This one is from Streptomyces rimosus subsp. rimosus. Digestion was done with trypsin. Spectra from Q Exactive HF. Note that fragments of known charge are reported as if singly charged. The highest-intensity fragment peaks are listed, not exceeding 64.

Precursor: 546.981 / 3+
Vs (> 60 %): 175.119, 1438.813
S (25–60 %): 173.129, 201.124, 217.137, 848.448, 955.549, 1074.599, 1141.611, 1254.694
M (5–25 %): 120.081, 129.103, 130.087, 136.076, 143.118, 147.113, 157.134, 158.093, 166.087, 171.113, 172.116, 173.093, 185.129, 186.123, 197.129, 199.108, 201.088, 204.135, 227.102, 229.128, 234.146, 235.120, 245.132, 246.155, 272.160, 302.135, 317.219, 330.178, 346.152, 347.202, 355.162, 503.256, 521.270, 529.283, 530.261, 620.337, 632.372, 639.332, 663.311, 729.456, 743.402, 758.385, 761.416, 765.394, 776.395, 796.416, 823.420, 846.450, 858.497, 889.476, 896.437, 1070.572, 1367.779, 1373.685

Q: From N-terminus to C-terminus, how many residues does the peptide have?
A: 16 amino acid residues.

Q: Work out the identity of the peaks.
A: 175.119 -> y1 +R; 246.155 -> y2 +A; 743.402 -> y7; 1070.572 -> y10 +GNR; 1141.611 -> y11 +A; 1254.694 -> y12 +L; 1367.779 -> y13 +I; 1438.813 -> y14 +A; 201.124 -> b2 +TV; 272.160 -> b3 +A; 158.093 -> y1-NH3; 229.128 -> y2-NH3; 173.129 -> a2

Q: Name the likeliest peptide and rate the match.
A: TVAILAGNRPEALSAR
Estimated probability: 99%

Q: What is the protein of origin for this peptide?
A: 8-demethylnovobiocic acid synthase (novL4, A0ABY3Z7V1), residues 58 to 73.

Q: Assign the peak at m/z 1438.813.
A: Ion y14 is the peak at m/z 1438.813: the last 14 residues (AILAGNRPEALSAR), charge 1+.